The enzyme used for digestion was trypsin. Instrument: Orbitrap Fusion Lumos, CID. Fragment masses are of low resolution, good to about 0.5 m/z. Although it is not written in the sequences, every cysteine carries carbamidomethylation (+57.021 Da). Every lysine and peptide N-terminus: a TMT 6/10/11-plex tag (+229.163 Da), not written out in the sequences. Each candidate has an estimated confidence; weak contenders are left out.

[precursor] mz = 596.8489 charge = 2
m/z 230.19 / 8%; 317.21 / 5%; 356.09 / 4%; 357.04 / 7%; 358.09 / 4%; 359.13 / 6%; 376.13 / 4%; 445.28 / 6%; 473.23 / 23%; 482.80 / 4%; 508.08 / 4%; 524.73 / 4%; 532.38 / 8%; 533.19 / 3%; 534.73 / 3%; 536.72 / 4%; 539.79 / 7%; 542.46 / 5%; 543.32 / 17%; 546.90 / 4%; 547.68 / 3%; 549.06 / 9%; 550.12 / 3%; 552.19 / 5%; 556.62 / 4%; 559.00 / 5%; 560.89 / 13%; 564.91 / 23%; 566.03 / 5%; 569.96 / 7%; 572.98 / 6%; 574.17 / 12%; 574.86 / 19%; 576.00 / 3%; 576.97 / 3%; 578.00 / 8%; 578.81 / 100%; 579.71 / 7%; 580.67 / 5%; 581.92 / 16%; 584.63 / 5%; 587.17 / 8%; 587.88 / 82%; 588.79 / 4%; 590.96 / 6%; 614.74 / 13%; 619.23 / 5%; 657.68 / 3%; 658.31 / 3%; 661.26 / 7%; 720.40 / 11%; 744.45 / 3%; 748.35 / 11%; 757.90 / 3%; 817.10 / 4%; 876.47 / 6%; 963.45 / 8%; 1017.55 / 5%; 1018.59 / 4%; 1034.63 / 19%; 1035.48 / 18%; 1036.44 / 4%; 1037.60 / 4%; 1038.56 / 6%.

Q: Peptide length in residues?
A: Peptide length = 7 residues.

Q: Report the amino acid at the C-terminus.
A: Lysine (K).

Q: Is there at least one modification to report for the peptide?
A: No.

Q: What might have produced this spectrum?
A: SQSSTPK, 99%

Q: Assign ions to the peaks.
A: {"y1": 376.13, "y2": 473.23, "y3": 574.17, "y4": 661.26, "y5": 748.35, "y6": 876.47, "b1": 317.21, "b2": 445.28, "b3": 532.38, "b4": 619.23, "b5": 720.40, "y1-NH3": 359.13, "parent-H2O++": 587.88, "b3 isotope": 533.19}

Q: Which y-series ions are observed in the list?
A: y1, y2, y3, y4, y5 and y6.

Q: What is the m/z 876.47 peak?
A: You are looking at y6 at m/z 876.47, which corresponds to the last 6 residues (QSSTPK), charge 1+.

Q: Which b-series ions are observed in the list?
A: b1, b2, b3, b4 and b5.

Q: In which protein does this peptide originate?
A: Probable phospholipid-transporting ATPase IIB (Atp9b, D4ABB8), residues 526 to 532.